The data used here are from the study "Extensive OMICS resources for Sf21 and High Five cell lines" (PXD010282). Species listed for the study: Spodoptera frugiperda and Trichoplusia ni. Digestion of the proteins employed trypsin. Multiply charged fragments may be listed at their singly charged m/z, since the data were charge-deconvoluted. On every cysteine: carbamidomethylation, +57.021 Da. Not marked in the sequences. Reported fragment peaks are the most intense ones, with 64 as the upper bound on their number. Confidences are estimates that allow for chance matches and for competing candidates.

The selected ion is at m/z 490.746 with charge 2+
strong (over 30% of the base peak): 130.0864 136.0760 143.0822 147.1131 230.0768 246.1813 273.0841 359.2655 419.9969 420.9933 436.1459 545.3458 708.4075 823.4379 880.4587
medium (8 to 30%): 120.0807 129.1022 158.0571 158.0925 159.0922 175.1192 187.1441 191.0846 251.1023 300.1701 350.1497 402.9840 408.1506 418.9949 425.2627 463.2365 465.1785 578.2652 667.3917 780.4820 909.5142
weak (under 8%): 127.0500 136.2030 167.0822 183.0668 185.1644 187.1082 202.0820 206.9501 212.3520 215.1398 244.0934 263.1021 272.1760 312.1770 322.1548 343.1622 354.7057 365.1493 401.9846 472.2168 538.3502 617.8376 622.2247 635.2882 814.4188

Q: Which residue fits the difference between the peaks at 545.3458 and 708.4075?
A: The two peaks differ by 163.0617; this matches tyrosine (Y), residue mass 163.0633.

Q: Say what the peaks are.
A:
147.1131	y1 +K
246.1813	y2 +V
359.2655	y3 +L
545.3458	y4 +W
708.4075	y5 +Y
354.7057	y5^2+
823.4379	y6 +D
880.4587	y7 +G
158.0571	b2 +(+43.01)-GG
273.0841	b3 +D
436.1459	b4 +Y
622.2247	b5 +W
129.1022	y1-18
130.0864	y1-17
408.1506	a4
272.1760	int WL-28
300.1701	int WL
322.1548	int YW-28
350.1497	int YW
463.2365	int YWL
465.1785	int DYW
578.2652	int DYWL
136.0760	imm(Y)
159.0922	imm(W)

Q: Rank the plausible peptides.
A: (+43.01)-GGDYWLVK
How sure: 0.90

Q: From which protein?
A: Procathepsin L (LOC118276442, A0A2H1VVV9, Spodoptera frugiperda), residues 303 to 310; the same sequence is also encoded elsewhere (other genes: 2).

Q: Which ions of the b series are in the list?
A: b2, b3, b4 and b5.

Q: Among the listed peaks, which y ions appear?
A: y1, y2, y3, y4, y5, y6 and y7.